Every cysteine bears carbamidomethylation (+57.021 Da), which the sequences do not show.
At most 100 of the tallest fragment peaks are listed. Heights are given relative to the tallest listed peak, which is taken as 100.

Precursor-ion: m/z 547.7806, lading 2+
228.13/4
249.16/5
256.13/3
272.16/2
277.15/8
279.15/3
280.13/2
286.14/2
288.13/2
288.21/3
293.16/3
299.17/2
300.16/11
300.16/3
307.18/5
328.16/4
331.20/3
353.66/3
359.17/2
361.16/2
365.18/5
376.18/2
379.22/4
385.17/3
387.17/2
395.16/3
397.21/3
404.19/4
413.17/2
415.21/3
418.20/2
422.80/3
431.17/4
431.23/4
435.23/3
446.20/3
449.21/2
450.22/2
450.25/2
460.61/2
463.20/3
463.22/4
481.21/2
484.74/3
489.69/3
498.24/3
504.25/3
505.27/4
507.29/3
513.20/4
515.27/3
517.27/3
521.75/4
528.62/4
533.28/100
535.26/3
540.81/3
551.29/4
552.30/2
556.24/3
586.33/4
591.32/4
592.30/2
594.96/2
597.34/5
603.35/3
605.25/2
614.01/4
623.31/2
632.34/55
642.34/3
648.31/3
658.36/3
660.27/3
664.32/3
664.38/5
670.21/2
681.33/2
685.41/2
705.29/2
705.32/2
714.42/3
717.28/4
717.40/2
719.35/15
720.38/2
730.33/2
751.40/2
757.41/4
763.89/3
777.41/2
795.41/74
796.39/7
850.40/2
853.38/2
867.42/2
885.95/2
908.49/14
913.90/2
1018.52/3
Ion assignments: 365.18 -> y3+, 533.28 -> y5+, 632.34 -> y6+, 795.41 -> y7+, 908.49 -> y8+, 300.16 -> b3+, 463.22 -> b4+, 515.27 -> y5-H2O+, 272.16 -> a3+, 435.23 -> a4+, 256.13 -> internal PAS, 431.23 -> internal YVPA
Candidate: DALYVPASMK
Certainty: 0.99
PTMs: none
Elemental formula: C49H79N11O15S
Theoretical neutral mass: 1093.5478 Da
Explained intensity: 50%
Species: Caulobacter vibrioides
Observed mass: 1093.547 Da
Residues whose order the peaks leave open: D1-A2, P6-A7, S8-K10

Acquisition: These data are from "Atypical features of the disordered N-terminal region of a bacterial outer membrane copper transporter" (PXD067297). Sample from Caulobacter vibrioides NA1000. Experimental condition: strain: NA1000; medium: PYE. The digesting enzyme was trypsin. Mass spectrometer used: timsTOF Pro.